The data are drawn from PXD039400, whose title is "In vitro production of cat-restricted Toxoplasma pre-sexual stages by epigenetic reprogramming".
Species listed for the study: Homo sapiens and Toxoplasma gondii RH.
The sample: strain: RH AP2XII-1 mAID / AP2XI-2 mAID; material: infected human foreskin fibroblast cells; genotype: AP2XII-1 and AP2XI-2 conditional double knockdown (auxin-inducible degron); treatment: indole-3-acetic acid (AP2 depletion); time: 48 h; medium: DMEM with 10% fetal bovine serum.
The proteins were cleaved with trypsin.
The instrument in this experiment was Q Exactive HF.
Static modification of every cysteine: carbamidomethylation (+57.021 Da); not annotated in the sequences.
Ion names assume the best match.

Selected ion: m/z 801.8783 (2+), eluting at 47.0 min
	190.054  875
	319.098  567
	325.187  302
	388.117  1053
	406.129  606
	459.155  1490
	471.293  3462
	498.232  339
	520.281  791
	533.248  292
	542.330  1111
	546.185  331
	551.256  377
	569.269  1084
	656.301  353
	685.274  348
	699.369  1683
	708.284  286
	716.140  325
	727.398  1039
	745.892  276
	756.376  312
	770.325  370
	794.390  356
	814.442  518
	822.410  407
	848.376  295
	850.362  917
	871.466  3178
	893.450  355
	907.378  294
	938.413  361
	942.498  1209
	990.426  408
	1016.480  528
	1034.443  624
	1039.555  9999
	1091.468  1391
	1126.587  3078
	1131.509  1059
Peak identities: y5 471.293, y6 +A 542.330, y9 +SGQ 814.442, y10 +G 871.466, y11 +A 942.498, y12 +P 1039.555, y12²⁺ 520.281, y13 +S 1126.587, b1 +[Acetyl]-M[Oxidation] 190.054, b2 +E 319.098, b3 +S 406.129, b3-H2O 388.117, b4-H2O 459.155, b5-H2O 546.185, int. APGV 325.187, int. PAGSGQ 498.232
Best match: [Acetyl]-M[Oxidation]ESASPAGSGQAPGVAK - secure
Mods: acetylation on the N-terminus and oxidation on M1
Mass error: +4.1 ppm
Explained intensity: 68%
Bond coverage: 10 of 16
Protein match: U4/U6 small nuclear ribonucleoprotein, putative (BN1205_103410, B9QJJ0)
Protein positions: 1-17
Protein's organism: Toxoplasma gondii
Measured neutral mass: 1601.742 Da
Order taken from the database: S9-Q11, P13-K17